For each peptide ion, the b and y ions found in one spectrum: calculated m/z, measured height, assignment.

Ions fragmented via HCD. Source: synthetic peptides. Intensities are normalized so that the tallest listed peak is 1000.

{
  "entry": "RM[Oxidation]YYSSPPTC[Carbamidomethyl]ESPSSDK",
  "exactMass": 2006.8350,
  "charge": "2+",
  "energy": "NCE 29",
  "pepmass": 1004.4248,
  "peaks": [[147.113, 190, "y1"], [262.140, 200, "y2"], [304.144, 60, "b2"], [349.172, 180, "y3"], [436.204, 90, "y4"], [533.257, 1000, "y5"], [620.289, 590, "y6"], [630.270, 80, "b4"], [717.302, 160, "b5"], [749.331, 100, "y7"], [804.334, 620, "b6"], [909.362, 100, "y8"], [1010.410, 90, "y9"], [1099.488, 150, "b9"], [1107.462, 170, "y10"], [1204.515, 890, "y11"], [1259.518, 60, "b10"], [1291.547, 110, "y12"], [1378.579, 60, "y13"], [1388.561, 160, "b11"], [1475.593, 370, "b12"]]
}

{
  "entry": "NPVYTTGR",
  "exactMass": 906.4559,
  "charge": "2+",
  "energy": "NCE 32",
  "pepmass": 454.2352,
  "peaks": [[175.119, 50, "y1"], [212.103, 100, "b2"], [232.140, 50, "y2"], [311.171, 130, "b3"], [333.188, 280, "y3"], [397.214, 110, "y7^2+"], [434.236, 460, "y4"], [597.299, 1000, "y5"], [696.367, 310, "y6"], [793.420, 30, "y7"]]
}

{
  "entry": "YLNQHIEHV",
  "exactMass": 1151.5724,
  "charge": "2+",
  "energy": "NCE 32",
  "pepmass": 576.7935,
  "peaks": [[118.086, 50, "y1"], [255.145, 650, "y2"], [277.155, 440, "b2"], [317.669, 50, "y5^2+"], [381.698, 40, "y6^2+"], [384.188, 300, "y3"], [391.198, 160, "b3"], [438.720, 450, "y7^2+"], [495.262, 390, "y8^2+"], [497.272, 360, "y4"], [518.254, 270, "b8^2+"], [519.256, 80, "b4"], [634.331, 680, "y5"], [656.315, 250, "b5"], [762.389, 130, "y6"], [769.399, 170, "b6"], [876.432, 1000, "y7"], [898.442, 320, "b7"], [989.516, 200, "y8"], [1035.501, 40, "b8"]]
}

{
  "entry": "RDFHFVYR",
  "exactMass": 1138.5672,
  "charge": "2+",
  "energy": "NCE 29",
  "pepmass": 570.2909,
  "peaks": [[175.119, 1000, "y1"], [272.135, 430, "b2"], [352.169, 370, "b5^2+"], [401.703, 310, "b6^2+"], [556.263, 120, "b4"], [584.319, 120, "y4"], [703.331, 100, "b5"], [721.378, 100, "y5"], [802.399, 290, "b6"], [868.446, 590, "y6"], [965.463, 530, "b7"], [983.473, 320, "y7"]]
}

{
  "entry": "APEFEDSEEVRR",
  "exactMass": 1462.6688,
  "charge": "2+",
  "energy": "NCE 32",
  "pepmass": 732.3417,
  "peaks": [[169.097, 320, "b2"], [175.119, 730, "y1"], [298.140, 400, "b3"], [388.206, 530, "y6^2+"], [430.288, 210, "y3"], [445.208, 130, "b4"], [445.720, 240, "y7^2+"], [510.241, 40, "y8^2+"], [559.331, 120, "y4"], [574.251, 130, "b5"], [583.775, 820, "y9^2+"], [648.297, 380, "y10^2+"], [689.278, 420, "b6"], [696.823, 1000, "y11^2+"], [775.406, 790, "y6"], [890.433, 190, "y7"], [1019.475, 90, "y8"], [1034.395, 40, "b9"], [1166.544, 150, "y9"], [1289.564, 220, "b11"], [1295.586, 50, "y10"]]
}

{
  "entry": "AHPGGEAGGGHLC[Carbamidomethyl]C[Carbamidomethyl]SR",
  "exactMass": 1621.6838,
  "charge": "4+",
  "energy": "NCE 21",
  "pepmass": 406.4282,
  "peaks": [[209.103, 90, "b2"], [275.124, 50, "b6^2+"], [310.643, 50, "b7^2+"], [316.138, 20, "y8^3+"], [335.145, 60, "y9^3+"], [358.824, 70, "y10^3+"], [363.178, 10, "b4"], [416.681, 40, "y6^2+"], [420.199, 100, "b5"], [422.182, 10, "y3"], [445.192, 50, "y7^2+"], [472.203, 40, "y14^3+"], [473.703, 200, "y8^2+"], [502.213, 1000, "y9^2+"], [521.247, 10, "b12^2+"], [537.732, 300, "y10^2+"], [549.242, 290, "b6"], [582.212, 60, "y4"], [620.279, 30, "b7"], [695.296, 60, "y5"]]
}

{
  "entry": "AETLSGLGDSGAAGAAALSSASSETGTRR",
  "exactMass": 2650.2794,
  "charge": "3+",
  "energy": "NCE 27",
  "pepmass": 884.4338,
  "peaks": [[201.087, 110, "b2"], [302.135, 220, "b3"], [415.219, 40, "b4"], [502.251, 60, "b5"], [559.272, 50, "b6"], [569.776, 10, "y11^2+"], [590.337, 10, "y5"], [672.356, 70, "b7"], [697.355, 10, "y14^2+"], [729.378, 10, "b8"], [761.384, 70, "y16^2+"], [796.903, 60, "y17^2+"], [832.422, 40, "y18^2+"], [844.405, 10, "b9"], [860.932, 160, "y19^2+"], [904.448, 260, "y20^2+"], [961.962, 190, "y21^2+"], [990.472, 1000, "y22^2+"], [1047.015, 180, "y23^2+"], [1075.525, 480, "y24^2+"], [1119.041, 550, "y25^2+"], [1175.583, 60, "y26^2+"], [1226.107, 40, "y27^2+"]]
}

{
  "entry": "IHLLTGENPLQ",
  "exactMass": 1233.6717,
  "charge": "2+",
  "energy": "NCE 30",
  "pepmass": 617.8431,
  "peaks": [[147.076, 560, "y1"], [251.150, 110, "b2"], [260.160, 70, "y2"], [357.213, 280, "y3"], [364.234, 160, "b3"], [382.719, 20, "b7^2+"], [439.740, 200, "b8^2+"], [471.256, 40, "y4"], [477.318, 90, "b4"], [488.267, 150, "b9^2+"], [578.366, 70, "b5"], [635.388, 50, "b6"], [758.368, 10, "y7"], [764.430, 150, "b7"], [878.473, 1000, "b8"], [975.526, 70, "b9"], [1088.610, 180, "b10"]]
}

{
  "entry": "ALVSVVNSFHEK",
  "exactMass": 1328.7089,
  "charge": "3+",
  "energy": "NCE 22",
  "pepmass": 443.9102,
  "peaks": [[147.113, 10, "y1"], [185.128, 350, "b2"], [276.155, 20, "y2"], [284.197, 40, "b3"], [381.182, 20, "y6^2+"], [413.214, 20, "y3"], [430.717, 100, "y7^2+"], [480.251, 150, "y8^2+"], [523.767, 560, "y9^2+"], [560.283, 20, "y4"], [573.301, 1000, "y10^2+"], [629.843, 50, "y11^2+"], [647.315, 60, "y5"], [761.358, 170, "y6"], [860.426, 170, "y7"], [959.495, 40, "y8"], [1046.526, 30, "y9"]]
}

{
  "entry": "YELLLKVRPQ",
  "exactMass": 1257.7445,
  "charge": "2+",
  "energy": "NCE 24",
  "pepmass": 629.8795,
  "peaks": [[147.076, 340, "y1"], [244.129, 660, "y2"], [293.113, 690, "b2"], [400.230, 290, "y3"], [406.197, 920, "b3"], [427.285, 140, "y7^2+"], [430.268, 310, "b7^2+"], [483.827, 1000, "y8^2+"], [499.299, 800, "y4"], [519.281, 390, "b4"], [548.348, 180, "y9^2+"], [627.394, 820, "y5"], [632.365, 210, "b5"], [740.478, 820, "y6"], [853.562, 280, "y7"], [859.529, 130, "b7"], [966.646, 220, "y8"], [1015.630, 170, "b8"]]
}

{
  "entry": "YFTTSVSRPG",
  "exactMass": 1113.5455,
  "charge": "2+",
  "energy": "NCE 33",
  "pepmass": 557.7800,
  "peaks": [[311.139, 220, "b2"], [329.193, 140, "y3"], [412.187, 50, "b3"], [416.225, 300, "y4"], [515.294, 190, "y5"], [602.326, 400, "y6"], [703.373, 430, "y7"], [804.421, 1000, "y8"], [951.489, 130, "y9"]]
}

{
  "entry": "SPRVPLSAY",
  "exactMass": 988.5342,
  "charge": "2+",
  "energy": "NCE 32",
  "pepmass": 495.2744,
  "peaks": [[182.081, 1000, "y1"], [253.118, 270, "y2"], [269.161, 110, "b5^2+"], [325.703, 40, "b6^2+"], [340.150, 30, "y3"], [341.193, 70, "b3"], [369.219, 80, "b7^2+"], [404.737, 40, "b8^2+"], [440.262, 170, "b4"], [537.314, 20, "b5"], [550.287, 20, "y5"], [650.398, 290, "b6"], [737.430, 370, "b7"], [808.468, 410, "b8"]]
}

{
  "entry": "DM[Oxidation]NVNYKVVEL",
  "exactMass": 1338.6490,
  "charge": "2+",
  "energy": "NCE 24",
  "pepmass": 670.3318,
  "peaks": [[132.102, 278, "y1"], [261.145, 629, "y2"], [263.070, 611, "b2"], [360.213, 204, "y3"], [377.113, 481, "b3"], [441.195, 56, "b7^2+"], [459.281, 37, "y4"], [476.181, 593, "b4"], [490.729, 463, "b8^2+"], [540.263, 278, "b9^2+"], [587.376, 241, "y5"], [590.224, 130, "b5"], [604.784, 556, "b10^2+"], [612.818, 74, "y10^2+"], [750.440, 185, "y6"], [753.287, 407, "b6"], [864.483, 722, "y7"], [881.382, 130, "b7"], [980.451, 685, "b8"], [1077.594, 352, "y9"], [1079.519, 1000, "b9"], [1208.562, 167, "b10"]]
}